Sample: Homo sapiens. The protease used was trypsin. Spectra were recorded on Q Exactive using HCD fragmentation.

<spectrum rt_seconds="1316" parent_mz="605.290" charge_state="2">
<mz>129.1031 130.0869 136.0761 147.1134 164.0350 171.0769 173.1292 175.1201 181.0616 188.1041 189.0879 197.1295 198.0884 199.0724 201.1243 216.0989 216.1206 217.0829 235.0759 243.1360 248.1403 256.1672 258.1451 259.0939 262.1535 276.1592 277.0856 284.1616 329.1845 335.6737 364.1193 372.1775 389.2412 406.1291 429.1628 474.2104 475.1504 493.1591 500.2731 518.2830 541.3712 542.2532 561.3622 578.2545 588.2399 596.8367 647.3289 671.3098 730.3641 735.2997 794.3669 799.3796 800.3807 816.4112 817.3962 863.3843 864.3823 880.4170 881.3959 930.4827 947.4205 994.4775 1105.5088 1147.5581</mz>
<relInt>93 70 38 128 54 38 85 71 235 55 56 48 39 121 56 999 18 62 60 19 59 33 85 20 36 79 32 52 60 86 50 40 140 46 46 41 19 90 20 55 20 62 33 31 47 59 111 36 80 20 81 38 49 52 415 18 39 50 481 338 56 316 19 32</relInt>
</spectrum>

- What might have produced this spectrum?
  SQISM(ox)EQ(deam)LEK
Confidence in the match: 99%
Alternative assignments: none in contention

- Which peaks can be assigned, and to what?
  m/z 129.1031: y1-H2O
m/z 130.0869: y1-NH3
m/z 147.1134: y1
m/z 173.1292: int. IS-CO
m/z 188.1041: a2
m/z 198.0884: b2-H2O
m/z 199.0724: b2-NH3
m/z 201.1243: int. IS
m/z 216.0989: b2
m/z 235.0759: int. SM(ox)
m/z 243.1360: int. Q(deam)L
m/z 258.1451: y2-H2O
m/z 259.0939: int. EQ(deam)
m/z 276.1592: y2
m/z 277.0856: int. M(ox)E
m/z 329.1845: b3
m/z 364.1193: int. SM(ox)E
m/z 372.1775: int. EQ(deam)L
m/z 389.2412: y3
m/z 406.1291: int. M(ox)EQ(deam)
m/z 493.1591: int. SM(ox)EQ(deam)
m/z 500.2731: y4-H2O
m/z 518.2830: y4
m/z 647.3289: y5
m/z 730.3641: y6-CH4SO
m/z 794.3669: y6
m/z 817.3962: y7-CH4SO
m/z 863.3843: y7-H2O
m/z 864.3823: y7-NH3
m/z 881.3959: y7
m/z 930.4827: y8-CH4SO
m/z 994.4775: y8
m/z 1105.5088: y9-NH3

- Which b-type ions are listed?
  b2 and b3.

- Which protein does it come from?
  Carbonic anhydrase 14 (CA14, Q9ULX7), residues 234 to 243.